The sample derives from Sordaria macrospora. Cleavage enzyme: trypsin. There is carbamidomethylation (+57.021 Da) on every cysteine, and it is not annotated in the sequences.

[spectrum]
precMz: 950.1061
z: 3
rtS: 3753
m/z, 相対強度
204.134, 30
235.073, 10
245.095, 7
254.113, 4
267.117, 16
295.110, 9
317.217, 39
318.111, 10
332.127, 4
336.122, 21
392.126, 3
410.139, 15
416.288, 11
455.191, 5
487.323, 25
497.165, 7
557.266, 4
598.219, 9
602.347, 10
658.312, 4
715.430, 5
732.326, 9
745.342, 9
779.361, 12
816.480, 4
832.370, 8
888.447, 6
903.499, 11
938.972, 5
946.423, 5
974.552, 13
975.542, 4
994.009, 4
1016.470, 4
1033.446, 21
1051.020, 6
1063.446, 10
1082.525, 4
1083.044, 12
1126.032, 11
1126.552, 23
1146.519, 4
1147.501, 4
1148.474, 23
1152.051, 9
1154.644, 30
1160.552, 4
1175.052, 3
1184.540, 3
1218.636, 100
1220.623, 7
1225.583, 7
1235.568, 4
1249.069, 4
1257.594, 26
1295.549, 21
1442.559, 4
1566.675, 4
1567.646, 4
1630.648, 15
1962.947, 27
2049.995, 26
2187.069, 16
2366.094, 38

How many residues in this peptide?
The peptide is 27 residues long.

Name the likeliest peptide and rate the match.
TSM[Oxidation]FDSNSSTGDRLDPM[Oxidation]ASTLDAVLGK, 99%

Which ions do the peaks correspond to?
y2 (204.13), int. SM[Oxidation] (235.07), int. PM[Oxidation] (245.10), int. M[Oxidation]F-28 (267.12), int. M[Oxidation]F (295.11), y3 (317.22), b3-18 (318.11), b3 (336.12), int. M[Oxidation]FD (410.14), y4 (416.29), y5 (487.32), int. SM[Oxidation]FD (497.17), b5 (598.22), y6 (602.35), y7 (715.43), y8 (816.48), y9 (903.50), y10 (974.55), y21^2 (1082.53), y22^2 (1126.03), y12-64 (1154.64), y23-17^2 (1175.05), y12 (1218.64), b15 (1630.65), y19 (1962.95), y20 (2050.00), y22-64 (2187.07), y23 (2366.09)

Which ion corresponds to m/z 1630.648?
Peak at m/z 1630.648, assigned b15: the first 15 residues (TSMFDSNSSTGDRLD), charge 1+.